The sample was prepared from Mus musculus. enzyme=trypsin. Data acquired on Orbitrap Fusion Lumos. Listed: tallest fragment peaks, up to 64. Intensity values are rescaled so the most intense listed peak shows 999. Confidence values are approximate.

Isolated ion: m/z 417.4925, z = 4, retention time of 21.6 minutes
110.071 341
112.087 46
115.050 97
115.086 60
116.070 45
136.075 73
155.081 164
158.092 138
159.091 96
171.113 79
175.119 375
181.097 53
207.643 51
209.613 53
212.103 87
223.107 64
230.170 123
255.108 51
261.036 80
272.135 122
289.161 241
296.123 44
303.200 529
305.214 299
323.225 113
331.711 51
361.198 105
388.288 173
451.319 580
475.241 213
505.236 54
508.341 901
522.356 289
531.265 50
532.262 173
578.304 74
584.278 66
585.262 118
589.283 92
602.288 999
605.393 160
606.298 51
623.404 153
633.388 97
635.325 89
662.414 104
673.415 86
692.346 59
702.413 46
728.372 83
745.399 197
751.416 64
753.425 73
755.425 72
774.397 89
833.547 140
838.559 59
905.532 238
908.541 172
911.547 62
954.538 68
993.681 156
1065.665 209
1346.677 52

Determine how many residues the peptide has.
It contains 9 residues.

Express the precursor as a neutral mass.
Taking the proton mass 1.00728 off the m/z and then multiplying by 4 gives 1665.941 Da.

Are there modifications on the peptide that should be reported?
Yes, the peptide has a TMTpro tag on the N-terminus and a TMTpro tag on K3.

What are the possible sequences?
{"[TMTpro]-RGK[TMTpro]DPSENR": "99%"}

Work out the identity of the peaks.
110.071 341 ?
112.087 46 R-NH3 immonium
115.050 97 ?
115.086 60 ?
116.070 45 ?
136.075 73 ?
155.081 164 ?
158.092 138 y1-NH3
159.091 96 ?
171.113 79 ?
175.119 375 y1
181.097 53 ?
207.643 51 ?
209.613 53 ?
212.103 87 ?
223.107 64 ?
230.170 123 ?
255.108 51 ?
261.036 80 ?
272.135 122 y2-NH3
289.161 241 y2
296.123 44 ?
303.200 529 ?
305.214 299 intact tag
323.225 113 ?
331.711 51 ?
361.198 105 ?
388.288 173 ?
451.319 580 ?
475.241 213 ?
505.236 54 y4
508.341 901 ?
522.356 289 ?
531.265 50 ?
532.262 173 ?
578.304 74 ?
584.278 66 y5-H2O
585.262 118 y5-NH3
589.283 92 ?
602.288 999 y5
605.393 160 ?
606.298 51 ?
623.404 153 ?
633.388 97 ?
635.325 89 ?
662.414 104 ?
673.415 86 ?
692.346 59 ?
702.413 46 internal GK[TMTpro]DP
728.372 83 ?
745.399 197 ?
751.416 64 ?
753.425 73 ?
755.425 72 ?
774.397 89 ?
833.547 140 ?
838.559 59 ?
905.532 238 ?
908.541 172 ?
911.547 62 ?
954.538 68 ?
993.681 156 ?
1065.665 209 b4
1346.677 52 ?

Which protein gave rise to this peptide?
Band 4.1-like protein 2 (Epb41l2, O70318), residues 63 to 71.

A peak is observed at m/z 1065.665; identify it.
It is b4 at m/z 1065.665: the first 4 residues (RGKD), charge 1+.

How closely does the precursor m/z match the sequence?
The m/z should be 417.4925 in theory, so the error is +0.1 ppm.

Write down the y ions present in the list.
y1, y2, y4 and y5.